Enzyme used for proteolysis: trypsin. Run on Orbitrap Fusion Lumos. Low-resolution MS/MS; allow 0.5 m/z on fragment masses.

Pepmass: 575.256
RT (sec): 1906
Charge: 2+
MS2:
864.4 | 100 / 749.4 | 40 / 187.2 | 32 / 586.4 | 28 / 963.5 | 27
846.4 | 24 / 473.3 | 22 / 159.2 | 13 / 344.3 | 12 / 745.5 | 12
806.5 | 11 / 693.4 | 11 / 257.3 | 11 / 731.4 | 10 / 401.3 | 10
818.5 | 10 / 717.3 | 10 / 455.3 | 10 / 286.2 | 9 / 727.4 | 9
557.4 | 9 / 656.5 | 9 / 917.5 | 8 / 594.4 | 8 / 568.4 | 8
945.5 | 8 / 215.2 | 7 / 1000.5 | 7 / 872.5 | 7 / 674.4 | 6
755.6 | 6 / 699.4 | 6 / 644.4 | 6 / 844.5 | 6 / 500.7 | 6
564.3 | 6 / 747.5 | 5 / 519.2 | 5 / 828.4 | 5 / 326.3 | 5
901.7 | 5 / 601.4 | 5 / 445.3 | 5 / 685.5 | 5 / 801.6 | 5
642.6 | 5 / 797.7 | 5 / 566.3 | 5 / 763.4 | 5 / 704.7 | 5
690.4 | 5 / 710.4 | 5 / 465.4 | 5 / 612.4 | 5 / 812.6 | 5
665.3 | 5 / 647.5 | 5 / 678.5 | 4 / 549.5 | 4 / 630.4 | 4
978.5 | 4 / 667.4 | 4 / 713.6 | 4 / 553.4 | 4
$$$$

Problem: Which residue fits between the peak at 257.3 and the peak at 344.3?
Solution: The residue matching the gap of 87.0 is serine (S), residue mass 87.0.

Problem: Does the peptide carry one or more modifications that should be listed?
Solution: No, there is none to report.

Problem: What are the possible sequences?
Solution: DAVDYIESHT
Match probability: 0.99

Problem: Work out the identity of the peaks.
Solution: {"159.2": "a2", "187.2": "b2", "257.3": "y2", "286.2": "b3", "326.3": "y3-H2O", "344.3": "y3", "401.3": "b4", "455.3": "y4-H2O", "473.3": "y4", "564.3": "b5", "568.4": "y5-H2O", "586.4": "y5", "731.4": "y6-H2O", "749.4": "y6", "806.5": "b7", "846.4": "y7-H2O", "864.4": "y7", "945.5": "y8-H2O", "963.5": "y8"}

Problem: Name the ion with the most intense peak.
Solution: mz=864.4; ion=y7; description=the last 7 residues (DYIESHT), charge 1+